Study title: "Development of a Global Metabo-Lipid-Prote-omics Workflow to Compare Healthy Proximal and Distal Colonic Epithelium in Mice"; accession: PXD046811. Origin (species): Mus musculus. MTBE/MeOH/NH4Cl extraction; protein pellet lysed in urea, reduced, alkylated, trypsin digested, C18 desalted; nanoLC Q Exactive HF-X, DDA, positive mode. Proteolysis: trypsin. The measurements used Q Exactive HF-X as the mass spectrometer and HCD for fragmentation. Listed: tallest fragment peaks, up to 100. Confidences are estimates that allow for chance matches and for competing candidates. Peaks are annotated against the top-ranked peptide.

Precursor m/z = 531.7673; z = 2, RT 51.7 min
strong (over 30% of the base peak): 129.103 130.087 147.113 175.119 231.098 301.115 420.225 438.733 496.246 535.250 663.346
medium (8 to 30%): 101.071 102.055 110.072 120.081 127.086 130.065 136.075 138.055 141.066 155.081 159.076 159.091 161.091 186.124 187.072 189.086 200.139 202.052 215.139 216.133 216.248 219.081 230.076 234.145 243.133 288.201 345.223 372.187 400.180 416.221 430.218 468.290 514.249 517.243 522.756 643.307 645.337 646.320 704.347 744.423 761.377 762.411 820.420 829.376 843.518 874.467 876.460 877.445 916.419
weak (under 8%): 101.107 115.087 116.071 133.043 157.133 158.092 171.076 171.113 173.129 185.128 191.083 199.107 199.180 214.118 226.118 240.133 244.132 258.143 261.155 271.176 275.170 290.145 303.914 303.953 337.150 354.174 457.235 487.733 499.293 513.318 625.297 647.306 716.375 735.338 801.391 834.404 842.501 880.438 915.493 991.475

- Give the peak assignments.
  101.107,imm K
129.103,y1-H2O
130.087,y1-NH3
147.113,y1
159.076,a2
159.091,imm W
186.124,internal NV-CO
187.072,b2
214.118,internal NV
216.133,y2-H2O
230.076,internal DN
234.145,y2
244.132,internal KD
301.115,b3
372.187,a4
400.180,b4
420.225,y3
430.218,y7-NH3++
438.733,y7++
487.733,y8-NH3++
496.246,y8++
517.243,y4-H2O
522.756,precursor-H2O++
535.250,y4
625.297,b6-H2O
643.307,b6
645.337,y5-H2O
646.320,y5-NH3
663.346,y5
762.411,y6
876.460,y7
916.419,b8

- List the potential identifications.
  1. ADNVKDWSK, near certain

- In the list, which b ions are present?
  b2, b3, b4, b6 and b8.

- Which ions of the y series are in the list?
  y1, y2, y3, y4, y5, y6, y7 and y8.

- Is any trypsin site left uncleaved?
  1 found, after K5.